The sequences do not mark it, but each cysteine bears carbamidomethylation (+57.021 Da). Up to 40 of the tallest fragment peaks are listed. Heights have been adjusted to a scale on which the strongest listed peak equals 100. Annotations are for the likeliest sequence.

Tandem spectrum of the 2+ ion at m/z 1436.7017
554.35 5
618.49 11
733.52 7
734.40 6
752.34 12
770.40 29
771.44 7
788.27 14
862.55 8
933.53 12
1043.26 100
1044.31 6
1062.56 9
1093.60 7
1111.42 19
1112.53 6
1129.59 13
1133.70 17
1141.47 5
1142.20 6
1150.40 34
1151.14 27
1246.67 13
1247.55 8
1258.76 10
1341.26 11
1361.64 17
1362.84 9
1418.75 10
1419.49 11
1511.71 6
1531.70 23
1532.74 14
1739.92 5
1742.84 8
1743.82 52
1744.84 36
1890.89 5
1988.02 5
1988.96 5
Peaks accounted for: 618.49 (y6); 733.52 (y7); 862.55 (y8); 933.53 (y9); 1062.56 (y10); 1133.70 (y11); 1246.67 (y12); 1361.64 (y13); 1531.70 (y15); 1743.82 (y17); 1890.89 (y18); 1988.02 (y19); 1043.26 (y20 2+); 1093.60 (y21 2+); 1150.40 (y23 2+); 1258.76 (y25 2+); 788.27 (b9); 1129.59 (b12); 1511.71 (b16); 1739.92 (b18); 770.40 (b9-H2O); 1111.42 (b12-H2O); 771.44 (b9-H2O isotope); 1112.53 (b12-H2O isotope); 1247.55 (y12 isotope); 1362.84 (y13 isotope); 1532.74 (y15 isotope); 1744.84 (y17 isotope); 1988.96 (y19 isotope)
Best candidate: GTVVTDGGTPPFPN[Deamidated]GIDIAEAEDSVSAVR [probable]
Mods: deamidation on N14
Chemical formula: C123H194N32O47
Cleavages seen: 16 of 28
Measured neutral mass: 2871.389 Da
Residues whose order the peaks leave open: G1-V4, T5-D6, P13-N14, G15-I16, S24-R29

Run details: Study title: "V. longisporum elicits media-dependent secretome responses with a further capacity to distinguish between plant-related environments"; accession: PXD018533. Sample organism: Verticillium longisporum. The sample: strain: Vl43; material: culture supernatant (exoproteome); medium: simulated xylem medium; time: 4 days in test medium after 4 days pre-culture. Peptides were produced with trypsin as the protease. Instrument used: LTQ Orbitrap Velos. Fragmentation used: CID. Low-resolution MS/MS; allow 0.5 m/z on fragment masses.